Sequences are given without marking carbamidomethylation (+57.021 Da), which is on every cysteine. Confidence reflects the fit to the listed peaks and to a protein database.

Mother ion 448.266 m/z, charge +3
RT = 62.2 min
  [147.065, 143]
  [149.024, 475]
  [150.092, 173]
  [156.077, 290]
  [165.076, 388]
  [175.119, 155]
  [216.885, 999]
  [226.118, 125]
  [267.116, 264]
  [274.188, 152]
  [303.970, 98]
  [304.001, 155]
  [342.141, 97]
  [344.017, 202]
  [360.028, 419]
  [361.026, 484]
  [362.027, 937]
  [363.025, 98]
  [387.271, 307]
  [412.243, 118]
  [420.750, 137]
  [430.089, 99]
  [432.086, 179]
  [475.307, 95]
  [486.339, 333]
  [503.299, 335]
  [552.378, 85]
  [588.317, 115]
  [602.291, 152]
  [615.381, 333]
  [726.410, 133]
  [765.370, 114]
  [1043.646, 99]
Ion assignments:
- y1, 175.119
- y2, 274.188
- y3, 387.271
- y4, 486.339
- y5, 615.381
- y7^2, 420.750
- b4, 503.299
- y6-NH3, 726.410
Suggested sequence: KFQVPQEVLVR
How sure: 99%
Bond coverage: 6 of 10
Protein: Rod cGMP-specific 3',5'-cyclic phosphodiesterase subunit beta isoform X1 (pde6b, A0AC58IAR7)
Protein positions: 533-543
Protein's organism: Danio rerio

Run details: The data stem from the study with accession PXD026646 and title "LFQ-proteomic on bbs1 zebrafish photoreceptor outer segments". Source species: Danio rerio. The sample: material: photoreceptor outer segments (retina); genotype: bbs1 knockout; time: adult, 5 months; extract: sucrose gradient enriched outer segments. Proteins were cut into peptides with trypsin. How were the spectra acquired? On Q Exactive HF, using HCD.